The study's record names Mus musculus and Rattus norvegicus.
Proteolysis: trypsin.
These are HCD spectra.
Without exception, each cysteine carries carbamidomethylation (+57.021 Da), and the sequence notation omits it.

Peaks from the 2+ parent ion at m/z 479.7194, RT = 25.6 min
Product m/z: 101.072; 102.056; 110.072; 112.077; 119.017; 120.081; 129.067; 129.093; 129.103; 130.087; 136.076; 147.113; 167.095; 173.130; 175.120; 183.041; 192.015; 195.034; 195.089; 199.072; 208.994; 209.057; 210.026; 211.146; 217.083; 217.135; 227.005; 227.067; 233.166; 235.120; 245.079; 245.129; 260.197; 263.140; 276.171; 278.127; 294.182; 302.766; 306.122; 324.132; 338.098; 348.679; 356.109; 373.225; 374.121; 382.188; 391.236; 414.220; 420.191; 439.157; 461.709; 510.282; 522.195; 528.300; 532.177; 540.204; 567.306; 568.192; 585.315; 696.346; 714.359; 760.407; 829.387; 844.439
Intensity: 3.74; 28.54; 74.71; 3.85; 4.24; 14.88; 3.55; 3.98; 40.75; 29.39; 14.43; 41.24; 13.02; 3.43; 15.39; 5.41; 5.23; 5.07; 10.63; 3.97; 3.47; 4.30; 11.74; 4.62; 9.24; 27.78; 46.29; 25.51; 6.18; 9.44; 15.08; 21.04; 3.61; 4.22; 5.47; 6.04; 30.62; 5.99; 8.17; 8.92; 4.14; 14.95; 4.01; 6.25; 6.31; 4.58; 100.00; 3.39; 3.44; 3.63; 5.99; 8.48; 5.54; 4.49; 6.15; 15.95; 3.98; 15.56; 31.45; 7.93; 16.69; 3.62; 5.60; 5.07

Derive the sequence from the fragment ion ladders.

The precursor, m/z 479.7194 with charge state 2+, has neutral mass 957.424 Da.

y ladder from the C-terminus, baseline water + proton = 19.018:
y1 147.113: +128.095 = K
y2 294.182: +147.069 = F
y3 391.236: +97.054 = P
y4 528.300: +137.064 = H
y5 585.315: +57.015 = G
y6 714.359: +129.044 = E
y7 829.387: +115.028 = D
Gap between the last y ion and the whole peptide (MH+): 129.04 = tentatively E

For the b series, read from the N-terminus and start from a proton (1.007):
b2 245.079: +244.072 = a gap that may be D + E, or M(+15.99) + P (this step gives no order)
b3 374.121: +129.042 = E

Sequence with mass gaps: [gap 129.04]DEGHPFK.

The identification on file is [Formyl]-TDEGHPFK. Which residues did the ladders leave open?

The gap of 129.04 is [Formyl]-T, calculated 129.043.
The peptide's calculated mass is 957.419 Da.

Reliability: 90%
Peak assignments:
102.056,a1
110.072,immonium H
120.081,immonium F
129.103,y1-H2O
130.087,y1-NH3
147.113,y1
167.095,int(GH-CO)
195.089,int(GH)
217.083,a2
217.135,int(PF-CO)
227.067,b2-H2O
235.120,int(HP)
245.079,b2
245.129,int(PF)
276.171,y2-H2O
294.182,y2
306.122,int(EGH-H2O)
324.132,int(EGH)
348.679,y6-H2O++
356.109,b3-H2O
373.225,y3-H2O
374.121,b3
382.188,int(HPF)
391.236,y3
439.157,int(DEGH)
510.282,y4-H2O
528.300,y4
585.315,y5
696.346,y6-H2O
714.359,y6
829.387,y7